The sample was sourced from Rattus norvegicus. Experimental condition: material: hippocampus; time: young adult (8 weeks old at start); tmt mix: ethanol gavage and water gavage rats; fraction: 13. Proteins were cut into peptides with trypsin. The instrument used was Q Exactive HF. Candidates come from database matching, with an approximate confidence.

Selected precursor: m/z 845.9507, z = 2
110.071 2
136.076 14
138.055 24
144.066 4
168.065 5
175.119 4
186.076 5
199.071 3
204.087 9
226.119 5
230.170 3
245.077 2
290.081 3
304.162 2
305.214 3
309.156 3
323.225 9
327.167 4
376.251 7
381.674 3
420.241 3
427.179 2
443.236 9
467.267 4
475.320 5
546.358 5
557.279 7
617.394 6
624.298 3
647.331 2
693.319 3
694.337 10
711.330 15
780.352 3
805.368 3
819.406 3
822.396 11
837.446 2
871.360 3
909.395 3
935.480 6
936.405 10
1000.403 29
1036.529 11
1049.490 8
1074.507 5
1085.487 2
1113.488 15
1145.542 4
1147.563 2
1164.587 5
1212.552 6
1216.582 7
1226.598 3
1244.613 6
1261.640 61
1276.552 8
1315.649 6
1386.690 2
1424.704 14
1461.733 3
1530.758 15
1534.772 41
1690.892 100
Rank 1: [TMTpro]-AVAAPATTAAEEER 0.90
Elemental formula: C65[13C]7H120N18[15N]2O26
Theoretical neutral mass: 1689.8858 Da
Precursor mass error: +0.6 ppm
Intensity explained: 27%
Backbone bonds with an ion: 7 of 13
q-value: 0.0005
Species: Rattus norvegicus
Stretches of unproven order: P5-T7, T8-E12
Peak labels: [(1690.892, "precursor"), (1216.582, "y12"), (376.251, "b1"), (1315.649, "y13"), (617.394, "b4"), (475.320, "b2"), (546.358, "b3"), (1074.507, "y10"), (1145.542, "y11"), (175.119, "y1"), (805.368, "y7"), (305.214, "whole tag"), (304.162, "y2")]